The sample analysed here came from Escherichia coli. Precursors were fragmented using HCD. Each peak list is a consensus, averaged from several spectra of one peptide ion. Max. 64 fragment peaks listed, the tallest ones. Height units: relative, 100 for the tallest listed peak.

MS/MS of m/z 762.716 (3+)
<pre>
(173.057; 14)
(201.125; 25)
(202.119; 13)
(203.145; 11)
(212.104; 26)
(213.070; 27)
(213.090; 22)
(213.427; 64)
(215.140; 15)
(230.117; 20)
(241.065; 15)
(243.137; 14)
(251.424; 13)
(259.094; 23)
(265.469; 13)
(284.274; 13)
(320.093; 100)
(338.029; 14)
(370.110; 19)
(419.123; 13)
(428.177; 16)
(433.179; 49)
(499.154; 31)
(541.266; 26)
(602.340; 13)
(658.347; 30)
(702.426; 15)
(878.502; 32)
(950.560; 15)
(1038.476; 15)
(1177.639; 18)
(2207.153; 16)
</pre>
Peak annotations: {"878.50": "y8", "1177.64": "y11 +VEA", "241.07": "b2 +C(+39.99)P", "370.11": "b3 +E", "499.15": "b4 +E", "1038.48": "b9", "213.07": "a2"}
Top candidate: C(+39.99)PEEVAQQLAVEAGSDVFLLK
P(correct): 90%
Lower-ranked matches: nothing close
Calculated mass: 2285.1249 Da | Bond coverage: 6 of 20 | Source protein: HTH-type transcriptional regulator GgaR (ggaR, P0ACM5) | Location: 124-144 | Taxon: Escherichia coli | Stretches of unproven order: C1-P2, V5-L9, V11-A13, G14-K21